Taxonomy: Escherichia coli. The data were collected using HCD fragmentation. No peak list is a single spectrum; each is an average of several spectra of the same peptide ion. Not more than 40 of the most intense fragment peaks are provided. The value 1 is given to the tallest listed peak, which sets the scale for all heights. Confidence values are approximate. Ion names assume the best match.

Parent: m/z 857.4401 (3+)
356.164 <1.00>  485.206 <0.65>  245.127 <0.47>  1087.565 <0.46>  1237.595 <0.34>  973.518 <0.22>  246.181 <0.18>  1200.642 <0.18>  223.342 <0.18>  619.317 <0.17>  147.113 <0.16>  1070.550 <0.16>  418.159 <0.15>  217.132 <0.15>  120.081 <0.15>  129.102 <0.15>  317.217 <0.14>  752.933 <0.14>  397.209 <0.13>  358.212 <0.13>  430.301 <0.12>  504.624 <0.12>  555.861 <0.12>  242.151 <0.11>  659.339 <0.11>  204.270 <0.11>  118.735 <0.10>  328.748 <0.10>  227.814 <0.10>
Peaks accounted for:
mz,ion
120.081,imm(F)
129.102,y_1-H2O
147.113,y_1
217.132,int. PF-CO
245.127,int. PF
246.181,y_2
317.217,y_3
356.164,b_3
358.212,int. PFI
430.301,y_4
485.206,b_4
973.518,y_9
1087.565,y_10
1200.642,y_11
First choice: C(pyrocam)VLELGGSDPFIVLNDADLELAVK
ID confidence: 0.90
PTMs: cyclised carbamidomethylation on C1
Monoisotopic mass: 2569.2986 Da
Matched intensity: 66%
Source protein: Succinate semialdehyde dehydrogenase [NAD(P)+] Sad (sad, P76149)
Organism: Escherichia coli
Order not shown by the fragments: C1-L3, L5-V13, D16-E20